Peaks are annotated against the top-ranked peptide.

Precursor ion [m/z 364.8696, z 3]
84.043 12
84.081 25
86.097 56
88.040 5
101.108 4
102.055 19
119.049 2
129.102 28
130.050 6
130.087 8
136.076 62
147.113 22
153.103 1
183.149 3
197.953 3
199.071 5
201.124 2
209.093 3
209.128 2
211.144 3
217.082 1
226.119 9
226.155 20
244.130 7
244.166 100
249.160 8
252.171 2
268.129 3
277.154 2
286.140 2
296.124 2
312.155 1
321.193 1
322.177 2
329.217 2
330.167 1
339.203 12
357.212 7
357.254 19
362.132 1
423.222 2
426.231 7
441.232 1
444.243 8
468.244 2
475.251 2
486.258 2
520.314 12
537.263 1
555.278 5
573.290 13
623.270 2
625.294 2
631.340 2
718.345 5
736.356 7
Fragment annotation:
- y2, 244.166
- immonium Y, 136.076
- immonium L/I, 86.097
- y1-H2O, 129.102
- immonium K-NH3, 84.081
- y1, 147.113
- y2-H2O, 226.155
- immonium E, 102.055
- y3, 357.254
- b5, 573.290
- b3-H2O, 339.203
- immonium E-H2O, 84.043
- y4, 520.314
- b2-H2O, 226.119
- b4, 444.243
- internal-YL-CO, 249.160
- y1-NH3, 130.087
- b3, 357.212
- b2, 244.130
- b4-H2O, 426.231
- b6, 736.356
- b6-H2O, 718.345
- internal-SE-H2O, 199.071
- a1, 88.040
- b5-H2O, 555.278
- immonium K, 101.108
- internal-LP, 211.144
- internal-LP-CO, 183.149
- y5-H2O, 631.340
- a3, 329.217
- internal-YL, 277.154
- internal-LS, 201.124
- internal-SE, 217.082
- internal-LSE-H2O, 312.155
- internal-LSE, 330.167
Peptide call: DKLSEYLPK
Estimated confidence: secure
Chemical formula: C50H81N11O16
Theoretical neutral mass: 1091.5863 Da
Mass error: +0.6 ppm
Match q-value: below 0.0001
Precursor neutral mass: 1091.587 Da

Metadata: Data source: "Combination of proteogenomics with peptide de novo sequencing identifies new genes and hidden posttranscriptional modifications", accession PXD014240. The specimen is from Sordaria macrospora. The sample: strain: R19027 (wild type); genotype: wild type; genome: PRJNA391581; material: mycelium; time: 7 days; medium: BMM liquid medium; method: trypsin digestion, pH 8. The digestion used trypsin.